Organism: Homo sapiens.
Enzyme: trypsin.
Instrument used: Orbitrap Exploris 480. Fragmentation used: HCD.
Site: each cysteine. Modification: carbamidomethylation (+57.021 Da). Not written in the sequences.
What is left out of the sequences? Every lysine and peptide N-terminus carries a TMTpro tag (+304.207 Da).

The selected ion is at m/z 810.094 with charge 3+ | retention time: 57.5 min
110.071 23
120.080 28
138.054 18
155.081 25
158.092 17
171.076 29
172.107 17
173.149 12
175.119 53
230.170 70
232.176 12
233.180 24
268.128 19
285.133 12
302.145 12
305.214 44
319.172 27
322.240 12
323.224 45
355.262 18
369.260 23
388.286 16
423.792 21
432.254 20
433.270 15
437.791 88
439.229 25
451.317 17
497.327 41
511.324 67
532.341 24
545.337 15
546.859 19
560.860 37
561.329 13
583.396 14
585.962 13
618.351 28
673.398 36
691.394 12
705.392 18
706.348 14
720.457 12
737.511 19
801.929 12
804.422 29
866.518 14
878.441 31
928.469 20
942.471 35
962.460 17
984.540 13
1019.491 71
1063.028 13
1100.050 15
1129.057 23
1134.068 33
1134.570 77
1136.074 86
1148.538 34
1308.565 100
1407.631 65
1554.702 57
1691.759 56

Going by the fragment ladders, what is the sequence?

The 3+ precursor at m/z 810.094 corresponds to a neutral mass of 2427.260 Da.

y ladder, starting at 19.018 for water plus a proton, read from the C-terminus:
y1 175.119: +156.101 = R
y3 319.172: +144.053 = a gap consistent with G + S
y4 432.254: +113.082 = L/I
y5 545.337: +113.083 = L/I
y6 673.398: +128.061 = Q
y? 1019.491: +346.093 = a gap consistent with C(+57.02) + W
y? 1148.538: +129.047 = E
y? 1308.565: +160.027 = C(+57.02)
y? 1407.631: +99.066 = V
y? 1554.702: +147.071 = F
y? 1691.759: +137.057 = H
Subtracting the last y ion from MH+: 736.51 = K(+304.21) with the terminal +304.21

Putting the steps together: KHFVCE(346.093 Da)QLL(144.053 Da)R. This is not a full sequence. L = Leu or Ile.

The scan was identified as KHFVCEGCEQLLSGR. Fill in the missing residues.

- GC(cam)E: calculated 346.095, observed 346.093
- SG: calculated 144.053, observed 144.053
Peptide mass: 2427.265 Da (calculated).

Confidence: firm
What each peak is:
y11+: 1308.565
b2++: 437.791
y9+: 1019.491
b3++: 511.324
y12+: 1407.631
y13+: 1554.702
y14+: 1691.759
y1+: 175.119
intact tag: 305.214
b4++: 560.860
y6+: 673.398
b10++: 942.471
y10+: 1148.538
b9++: 878.441
precursor-NH3+++: 804.422
Imm-F: 120.080
y3+: 319.172
b1++: 369.260
Imm-H: 110.071
y4+: 432.254
b1+: 737.511
b6++: 705.392
y1-NH3+: 158.092
y5+: 545.337
internal HF: 285.133
y3-NH3+: 302.145